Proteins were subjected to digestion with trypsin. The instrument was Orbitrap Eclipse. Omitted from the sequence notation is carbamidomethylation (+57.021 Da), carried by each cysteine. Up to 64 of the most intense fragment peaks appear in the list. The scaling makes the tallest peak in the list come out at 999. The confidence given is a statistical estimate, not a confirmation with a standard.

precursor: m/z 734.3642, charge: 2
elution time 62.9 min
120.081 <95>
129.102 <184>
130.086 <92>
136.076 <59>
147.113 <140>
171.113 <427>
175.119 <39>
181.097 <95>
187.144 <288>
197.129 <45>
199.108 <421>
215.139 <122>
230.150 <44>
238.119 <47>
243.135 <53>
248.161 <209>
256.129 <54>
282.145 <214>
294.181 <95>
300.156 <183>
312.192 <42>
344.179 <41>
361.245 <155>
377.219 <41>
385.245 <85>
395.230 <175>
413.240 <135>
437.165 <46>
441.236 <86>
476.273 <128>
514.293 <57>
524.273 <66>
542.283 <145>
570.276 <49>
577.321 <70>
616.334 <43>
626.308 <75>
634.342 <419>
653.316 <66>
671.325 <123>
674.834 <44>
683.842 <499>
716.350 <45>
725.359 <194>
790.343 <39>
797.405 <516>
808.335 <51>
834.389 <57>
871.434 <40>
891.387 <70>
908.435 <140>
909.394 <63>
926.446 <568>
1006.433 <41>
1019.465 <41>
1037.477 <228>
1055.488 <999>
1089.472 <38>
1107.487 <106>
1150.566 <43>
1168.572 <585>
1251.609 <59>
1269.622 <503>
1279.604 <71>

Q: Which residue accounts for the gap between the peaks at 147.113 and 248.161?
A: Subtraction gives 101.048, which matches the residue mass of threonine (T) (101.048).

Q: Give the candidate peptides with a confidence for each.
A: TPTLEEYGTN(+0.98)LTK
Match confidence: 99%

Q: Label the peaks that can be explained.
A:
y1	147.113
y2	248.161
y3	361.245
y4	476.273
y5	577.321
y6	634.342
y7	797.405
y8	926.446
y9	1055.488
y10	1168.572
y11	1269.622
y12++	683.842
b2	199.108
b3	300.156
b4	413.240
b5	542.283
b6	671.325
b7	834.389
b10	1107.487
y1-H2O	129.102
y1-NH3	130.086
y2-H2O	230.150
y6-H2O	616.334
y8-H2O	908.435
y9-H2O	1037.477
y10-H2O	1150.566
y11-H2O	1251.609
y11-H2O++	626.308
y12-H2O++	674.834
b2-H2O	181.097
b3-H2O	282.145
b4-H2O	395.230
b5-H2O	524.273
b6-H2O	653.316
b10-H2O	1089.472
a2	171.113
a4	385.245
precursor-H2O++	725.359
int. TL-CO	187.144
int. TL-H2O	197.129
int. TL	215.139
int. LE	243.135
int. PTL-H2O	294.181
int. PTL	312.192
int. TLE	344.179
int. YGTN(+0.98)	437.165
int. PTLE	441.236
int. PTLEE	570.276
immonium Y	136.076

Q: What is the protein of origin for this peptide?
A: Chaperone protein ClpC, chloroplastic (P35100, Pisum sativum), residues 252 to 264; number of other genes with the same peptide: 2.